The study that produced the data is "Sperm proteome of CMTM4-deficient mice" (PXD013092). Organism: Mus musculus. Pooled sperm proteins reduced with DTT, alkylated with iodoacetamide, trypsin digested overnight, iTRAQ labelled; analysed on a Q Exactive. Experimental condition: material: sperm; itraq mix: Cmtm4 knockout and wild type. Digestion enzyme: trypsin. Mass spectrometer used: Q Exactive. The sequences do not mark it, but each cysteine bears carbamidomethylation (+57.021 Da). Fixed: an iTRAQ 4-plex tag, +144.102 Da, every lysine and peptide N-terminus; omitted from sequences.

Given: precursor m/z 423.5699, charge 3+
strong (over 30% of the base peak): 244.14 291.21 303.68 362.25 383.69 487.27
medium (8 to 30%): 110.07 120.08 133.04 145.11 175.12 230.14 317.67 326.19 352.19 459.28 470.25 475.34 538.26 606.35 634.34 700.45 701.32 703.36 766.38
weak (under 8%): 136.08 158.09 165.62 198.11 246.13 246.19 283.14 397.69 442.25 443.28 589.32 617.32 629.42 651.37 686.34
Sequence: RGEFCIAK
Probability: 0.99
Mods: only the fixed ones | Molecular formula: C50[13C]6H93N15[15N]2O14S | Theoretical neutral mass: 1267.6951 Da | Matched intensity: 54% | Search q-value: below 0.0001 | From protein: Staphylococcal nuclease domain-containing protein 1 (Snd1, Q78PY7) | Residues: 732-739 | Precursor neutral mass: 1267.688 Da
Annotated peaks: 120.08 is imm(F), 133.04 is imm(C(cam)), 145.11 is intact tag, 244.14 is b3++, 291.21 is y1, 317.67 is b4++, 362.25 is y2, 397.69 is b5++, 459.28 is a3, 470.25 is b3-NH3, 475.34 is y3, 487.27 is b3, 606.35 is a4, 617.32 is b4-NH3, 634.34 is b4